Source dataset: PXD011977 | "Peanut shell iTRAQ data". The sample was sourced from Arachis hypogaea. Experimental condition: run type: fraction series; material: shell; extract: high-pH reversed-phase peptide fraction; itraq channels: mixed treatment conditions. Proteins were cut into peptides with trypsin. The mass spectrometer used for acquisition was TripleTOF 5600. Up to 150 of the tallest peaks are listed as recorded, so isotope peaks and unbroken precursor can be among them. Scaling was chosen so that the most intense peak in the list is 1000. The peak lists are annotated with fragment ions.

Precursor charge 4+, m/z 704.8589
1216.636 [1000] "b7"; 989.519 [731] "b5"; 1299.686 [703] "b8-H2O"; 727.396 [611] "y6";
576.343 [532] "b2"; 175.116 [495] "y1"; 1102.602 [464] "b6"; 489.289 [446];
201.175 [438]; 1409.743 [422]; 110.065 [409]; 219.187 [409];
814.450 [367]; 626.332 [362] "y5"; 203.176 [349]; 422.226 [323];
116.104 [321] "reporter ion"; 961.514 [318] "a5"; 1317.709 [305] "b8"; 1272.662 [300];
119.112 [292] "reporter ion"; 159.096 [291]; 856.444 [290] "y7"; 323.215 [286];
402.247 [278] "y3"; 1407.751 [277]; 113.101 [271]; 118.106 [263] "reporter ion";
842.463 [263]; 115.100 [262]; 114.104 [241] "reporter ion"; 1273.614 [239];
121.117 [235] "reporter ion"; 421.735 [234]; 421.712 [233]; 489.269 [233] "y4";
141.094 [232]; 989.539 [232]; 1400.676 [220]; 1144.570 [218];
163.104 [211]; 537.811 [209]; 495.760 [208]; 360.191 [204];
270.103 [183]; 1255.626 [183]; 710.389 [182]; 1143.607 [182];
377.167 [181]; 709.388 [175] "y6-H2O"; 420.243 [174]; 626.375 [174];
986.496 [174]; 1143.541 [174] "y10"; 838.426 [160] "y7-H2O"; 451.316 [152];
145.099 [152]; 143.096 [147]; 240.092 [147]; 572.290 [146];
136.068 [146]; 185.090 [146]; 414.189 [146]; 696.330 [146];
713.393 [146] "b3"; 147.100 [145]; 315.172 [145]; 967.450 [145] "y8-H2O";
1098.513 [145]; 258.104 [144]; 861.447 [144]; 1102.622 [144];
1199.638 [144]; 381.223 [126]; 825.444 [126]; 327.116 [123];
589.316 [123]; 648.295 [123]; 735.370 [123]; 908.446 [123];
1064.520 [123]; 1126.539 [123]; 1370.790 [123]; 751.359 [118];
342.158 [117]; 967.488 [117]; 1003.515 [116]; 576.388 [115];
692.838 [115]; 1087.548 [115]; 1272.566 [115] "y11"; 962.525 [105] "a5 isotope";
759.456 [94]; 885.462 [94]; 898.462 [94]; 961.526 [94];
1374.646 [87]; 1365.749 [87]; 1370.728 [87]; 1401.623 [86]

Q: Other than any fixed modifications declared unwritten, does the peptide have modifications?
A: Yes, report an iTRAQ 8-plex tag on the N-terminus.

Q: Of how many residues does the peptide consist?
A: 21 residues long.

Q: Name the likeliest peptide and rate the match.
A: (+304.21)-RDHEFINTVQEGTEETHSQVR 99%

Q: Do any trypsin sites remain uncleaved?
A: 1 left uncut: after R1.